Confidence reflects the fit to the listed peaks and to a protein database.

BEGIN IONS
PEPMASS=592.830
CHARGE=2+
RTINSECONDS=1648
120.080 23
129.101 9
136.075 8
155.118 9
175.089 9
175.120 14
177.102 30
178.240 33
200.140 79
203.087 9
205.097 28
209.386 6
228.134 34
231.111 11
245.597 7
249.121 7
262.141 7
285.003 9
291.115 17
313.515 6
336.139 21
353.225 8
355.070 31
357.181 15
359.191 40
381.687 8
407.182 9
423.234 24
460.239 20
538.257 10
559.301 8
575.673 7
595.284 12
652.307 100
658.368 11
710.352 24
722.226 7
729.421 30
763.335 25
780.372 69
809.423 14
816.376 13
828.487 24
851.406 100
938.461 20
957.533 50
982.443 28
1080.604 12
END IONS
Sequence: NIEVAVVTPDK - 99%
Formula: C52H89N13O18 | Calculated monoisotopic mass: 1183.6449 Da | Bond coverage: 8 of 10 | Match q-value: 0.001 | Residues the ladder does not order: N1-I2, D10-K11
Fragment matches: 129.101 (y1-H2O), 200.140 (a2), 228.134 (b2), 262.141 (y2), 357.181 (b3), 359.191 (y3), 460.239 (y4), 559.301 (y5), 658.368 (y6), 729.421 (y7), 828.487 (y8), 957.533 (y9)
Likely interfering peptide: GFMAQGGDFTR (2+, m/z 593.77): 175.120 (y1), 205.097 (b2), 336.139 (b3), 423.234 (y3), 595.284 (y5), 652.307 (y6), 851.406 (y8), 982.443 (y9)

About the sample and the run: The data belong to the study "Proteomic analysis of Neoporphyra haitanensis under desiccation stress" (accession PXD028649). Derived from Pyropia haitanensis. The protein sample was treated with trypsin for digestion. Instrument used: Orbitrap Fusion Lumos. Fragmentation used: HCD.